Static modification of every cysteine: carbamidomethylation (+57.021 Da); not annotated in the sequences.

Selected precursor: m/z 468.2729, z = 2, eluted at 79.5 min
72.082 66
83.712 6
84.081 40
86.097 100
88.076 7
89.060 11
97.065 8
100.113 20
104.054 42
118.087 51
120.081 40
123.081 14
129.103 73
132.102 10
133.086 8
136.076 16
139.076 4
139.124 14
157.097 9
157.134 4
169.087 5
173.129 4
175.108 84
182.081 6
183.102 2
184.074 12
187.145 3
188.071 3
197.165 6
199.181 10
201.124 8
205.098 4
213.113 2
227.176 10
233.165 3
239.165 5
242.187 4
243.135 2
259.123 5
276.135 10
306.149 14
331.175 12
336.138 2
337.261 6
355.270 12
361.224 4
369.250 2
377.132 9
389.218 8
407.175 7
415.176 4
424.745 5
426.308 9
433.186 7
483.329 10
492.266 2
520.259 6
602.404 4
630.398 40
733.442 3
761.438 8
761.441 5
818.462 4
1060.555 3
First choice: KLLAGFMGV (very strong)
Formula: C44H74N10O10S | Precursor mass error: +0.3 ppm | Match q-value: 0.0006 | Source protein: Kelch-like protein 7 (KLHL7, Q8IXQ5) | Location: 25-33 | Protein's organism: Homo sapiens | Measured neutral mass: 934.531 Da | Order not fixed by the main ion series: K1-L2
Peaks accounted for: 86.10 -> immonium L/I; 175.11 -> y2; 72.08 -> immonium V; 118.09 -> y1; 104.05 -> immonium M; 630.40 -> b6; 120.08 -> immonium F; 84.08 -> immonium K-NH3; 306.15 -> y3; 355.27 -> b3; 483.33 -> b5; 276.14 -> internal-AGF; 199.18 -> internal-LL-CO; 227.18 -> internal-LL; 157.10 -> y2-H2O; 426.31 -> b4; 761.44 -> b7; 389.22 -> internal-LAGF; 407.18 -> internal-AGFM; 337.26 -> b3-H2O; 818.46 -> b8; 205.10 -> internal-GF; 602.40 -> a6; 242.19 -> b2; 733.44 -> a7; 233.17 -> b5-H2O++; 336.14 -> internal-GFM

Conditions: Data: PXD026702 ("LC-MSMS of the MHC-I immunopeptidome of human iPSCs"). The sample analysed here came from Homo sapiens. Sample conditions: strain: Fibro-iPSC; material: cells; treatment: interferon gamma; dose: 40 ng/mL; time: 72 hours; extract: MHC class I immunoprecipitation (W6/32). These peptides were analyzed without prior protease digestion. These spectra were measured on Q Exactive HF.